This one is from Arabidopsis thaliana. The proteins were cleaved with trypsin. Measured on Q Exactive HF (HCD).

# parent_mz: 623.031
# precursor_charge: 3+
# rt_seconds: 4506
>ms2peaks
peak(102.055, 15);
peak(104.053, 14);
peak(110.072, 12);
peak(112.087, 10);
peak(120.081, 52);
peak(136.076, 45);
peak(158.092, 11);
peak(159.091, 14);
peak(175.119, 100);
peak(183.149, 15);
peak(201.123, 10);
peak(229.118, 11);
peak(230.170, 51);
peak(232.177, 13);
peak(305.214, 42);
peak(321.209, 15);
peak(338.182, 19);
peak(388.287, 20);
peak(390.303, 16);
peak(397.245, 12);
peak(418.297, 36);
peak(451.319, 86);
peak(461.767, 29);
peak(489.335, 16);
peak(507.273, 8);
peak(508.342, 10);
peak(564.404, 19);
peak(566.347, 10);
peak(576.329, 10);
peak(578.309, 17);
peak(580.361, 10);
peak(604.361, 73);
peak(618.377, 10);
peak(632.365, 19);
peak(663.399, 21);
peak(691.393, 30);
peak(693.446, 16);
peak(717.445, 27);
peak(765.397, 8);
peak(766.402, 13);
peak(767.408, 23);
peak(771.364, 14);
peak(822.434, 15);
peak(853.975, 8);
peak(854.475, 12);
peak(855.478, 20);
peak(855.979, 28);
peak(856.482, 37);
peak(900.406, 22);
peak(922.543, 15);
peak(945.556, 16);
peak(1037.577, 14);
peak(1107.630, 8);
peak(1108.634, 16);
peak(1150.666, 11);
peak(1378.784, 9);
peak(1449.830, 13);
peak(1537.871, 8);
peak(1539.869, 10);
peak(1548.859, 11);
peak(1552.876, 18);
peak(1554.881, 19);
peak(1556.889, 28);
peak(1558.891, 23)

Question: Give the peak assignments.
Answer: y1 +R 175.12; y4 2+ +AK(+304.21)D 397.25; y5 2+ +E 461.77; y8 2+ +LLD 632.37; b1 +(+304.21)-L 418.30; b2 +A 489.34; b3 +D 604.36; b4 +L 717.45; b6 +LD 945.56; y1-NH3 158.09; a1 390.30; imm(E) 102.06; imm(R-NH3) 112.09; tag ion 305.21

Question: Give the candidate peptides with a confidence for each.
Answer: {"(+304.21)-LADLLDEAK(+304.21)DR": 0.99}

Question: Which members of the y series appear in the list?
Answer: y1, y4, y5 and y8.

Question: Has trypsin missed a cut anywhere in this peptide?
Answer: 1 left uncut: after K9.

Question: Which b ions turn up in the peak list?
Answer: b1, b2, b3, b4 and b6.